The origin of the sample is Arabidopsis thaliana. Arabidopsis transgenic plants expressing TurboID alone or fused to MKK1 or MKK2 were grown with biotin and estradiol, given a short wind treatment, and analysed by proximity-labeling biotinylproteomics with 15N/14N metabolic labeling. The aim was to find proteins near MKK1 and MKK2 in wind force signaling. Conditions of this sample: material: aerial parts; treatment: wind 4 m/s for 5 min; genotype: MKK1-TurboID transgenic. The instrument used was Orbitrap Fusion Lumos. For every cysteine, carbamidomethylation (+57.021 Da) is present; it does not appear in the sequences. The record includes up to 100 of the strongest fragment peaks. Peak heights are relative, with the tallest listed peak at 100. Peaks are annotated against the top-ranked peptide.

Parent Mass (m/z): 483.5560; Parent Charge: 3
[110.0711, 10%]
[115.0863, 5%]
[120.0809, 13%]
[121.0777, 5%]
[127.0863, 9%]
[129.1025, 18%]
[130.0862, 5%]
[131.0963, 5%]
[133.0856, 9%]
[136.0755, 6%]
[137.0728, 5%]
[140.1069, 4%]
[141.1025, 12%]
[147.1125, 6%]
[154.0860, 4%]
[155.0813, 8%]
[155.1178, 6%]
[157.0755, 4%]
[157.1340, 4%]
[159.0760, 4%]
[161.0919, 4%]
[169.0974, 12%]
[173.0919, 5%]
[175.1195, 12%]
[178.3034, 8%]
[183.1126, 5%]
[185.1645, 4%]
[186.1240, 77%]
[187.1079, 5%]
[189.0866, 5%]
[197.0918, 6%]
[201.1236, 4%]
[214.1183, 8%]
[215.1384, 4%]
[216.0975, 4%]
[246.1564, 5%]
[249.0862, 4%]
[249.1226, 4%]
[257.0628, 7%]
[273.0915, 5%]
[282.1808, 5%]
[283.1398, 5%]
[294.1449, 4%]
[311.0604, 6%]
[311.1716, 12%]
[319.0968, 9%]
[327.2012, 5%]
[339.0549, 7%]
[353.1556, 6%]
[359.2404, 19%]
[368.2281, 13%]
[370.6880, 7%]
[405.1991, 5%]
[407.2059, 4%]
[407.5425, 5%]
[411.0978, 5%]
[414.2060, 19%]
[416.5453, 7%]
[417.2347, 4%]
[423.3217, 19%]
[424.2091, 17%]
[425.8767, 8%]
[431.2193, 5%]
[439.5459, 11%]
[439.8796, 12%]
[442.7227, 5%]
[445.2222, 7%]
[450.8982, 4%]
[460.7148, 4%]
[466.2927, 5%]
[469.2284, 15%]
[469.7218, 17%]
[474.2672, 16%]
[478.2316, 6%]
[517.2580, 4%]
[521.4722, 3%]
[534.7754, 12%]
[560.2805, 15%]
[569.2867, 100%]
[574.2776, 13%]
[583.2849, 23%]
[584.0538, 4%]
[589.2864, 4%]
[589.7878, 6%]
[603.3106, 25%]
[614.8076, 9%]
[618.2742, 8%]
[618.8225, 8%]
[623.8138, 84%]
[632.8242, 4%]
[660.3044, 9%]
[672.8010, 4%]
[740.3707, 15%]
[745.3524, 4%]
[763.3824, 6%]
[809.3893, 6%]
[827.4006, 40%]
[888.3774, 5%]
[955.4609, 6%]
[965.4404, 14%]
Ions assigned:
- imm(H), 110.0711
- y1, 175.1195
- a2, 186.1240
- b2-NH3, 197.0918
- b2, 214.1183
- int QS, 216.0975
- y2, 246.1564
- b3-H3PO4, 283.1398
- int QSH, 353.1556
- y3, 359.2404
- y6++, 370.6880
- y7-H2O++, 405.1991
- y7++, 414.2060
- p-H3PO4+++, 450.8982
- y8-H2O++, 469.2284
- y8-NH3++, 469.7218
- y4, 474.2672
- y8++, 478.2316
- y9++, 534.7754
- y10-H3PO4++, 569.2867
- y5, 603.3106
- y10++, 618.2742
- y11-H3PO4++, 618.8225
- y6, 740.3707
- y7-H2O, 809.3893
- y7, 827.4006
- y8, 955.4609
Assignment: NVS(ph)LQSHEDLAR [firm, 99%]
Mods: phosphorylation on S3
Precursor error: +0.3 ppm
Share of listed intensity explained: 44%
Bond coverage: 10 of 11
Source protein: Protein FREE1 (FREE1, Q9ASS2)
Position in protein: 528-539
Taxon: Arabidopsis thaliana
Order not shown by the fragments: N1-V2